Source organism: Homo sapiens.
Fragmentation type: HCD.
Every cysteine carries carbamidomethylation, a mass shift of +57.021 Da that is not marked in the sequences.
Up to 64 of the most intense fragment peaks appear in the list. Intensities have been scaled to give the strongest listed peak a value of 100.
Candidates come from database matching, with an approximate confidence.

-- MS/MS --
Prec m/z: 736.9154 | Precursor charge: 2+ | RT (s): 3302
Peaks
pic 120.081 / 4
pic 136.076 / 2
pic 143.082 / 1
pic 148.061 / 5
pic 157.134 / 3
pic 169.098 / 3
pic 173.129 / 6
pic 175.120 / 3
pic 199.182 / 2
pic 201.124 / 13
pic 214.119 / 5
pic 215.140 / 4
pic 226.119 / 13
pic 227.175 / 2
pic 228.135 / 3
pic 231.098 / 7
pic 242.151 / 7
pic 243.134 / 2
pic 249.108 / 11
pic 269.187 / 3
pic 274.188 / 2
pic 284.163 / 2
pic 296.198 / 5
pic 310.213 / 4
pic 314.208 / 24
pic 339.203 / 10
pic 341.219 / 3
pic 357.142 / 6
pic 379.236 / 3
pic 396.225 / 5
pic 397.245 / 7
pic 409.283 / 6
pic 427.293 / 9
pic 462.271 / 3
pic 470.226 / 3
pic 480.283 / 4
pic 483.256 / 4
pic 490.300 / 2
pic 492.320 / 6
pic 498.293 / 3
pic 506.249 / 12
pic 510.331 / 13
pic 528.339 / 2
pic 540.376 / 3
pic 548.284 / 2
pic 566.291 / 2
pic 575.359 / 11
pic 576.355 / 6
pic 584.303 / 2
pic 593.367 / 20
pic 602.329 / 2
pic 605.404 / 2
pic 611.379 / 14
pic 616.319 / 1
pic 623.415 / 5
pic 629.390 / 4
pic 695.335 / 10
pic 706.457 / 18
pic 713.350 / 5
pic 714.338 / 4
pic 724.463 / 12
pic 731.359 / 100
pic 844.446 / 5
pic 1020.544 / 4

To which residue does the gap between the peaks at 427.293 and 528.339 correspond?
The observed gap, 101.046, agrees with the residue mass of threonine (T), 101.048.

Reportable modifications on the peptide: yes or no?
No modification to report.

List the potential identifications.
SLLLTTIPQIGSTE - 0.99

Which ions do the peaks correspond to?
y1 148.061 | a2 173.129 | LL-CO internal 199.182 | b2 201.124 | LT internal 215.140 | PQ internal 226.119 | LL internal 227.175 | y2-H2O 231.098 | QI internal 242.151 | y2 249.108 | b3-H2O 296.198 | b3 314.208 | IPQ internal 339.203 | PQIG internal 396.225 | b4-H2O 409.283 | b4 427.293 | PQIGS internal 483.256 | y5 506.249 | b5-H2O 510.331 | b5 528.339 | PQIGST internal 584.303 | b6-H2O 611.379 | b6 629.390 | y7-H2O 713.350 | y7-NH3 714.338 | b7-H2O 724.463 | y7 731.359 | y8 844.446

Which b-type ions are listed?
b2, b3, b4, b5 and b6.

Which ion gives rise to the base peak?
The identity of the m/z 731.359 peak is y7: the last 7 residues (PQIGSTE), charge 1+.

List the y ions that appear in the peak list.
y1, y2, y5, y7 and y8.

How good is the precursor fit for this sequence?
Theoretical m/z 736.9140; mass error +1.9 ppm.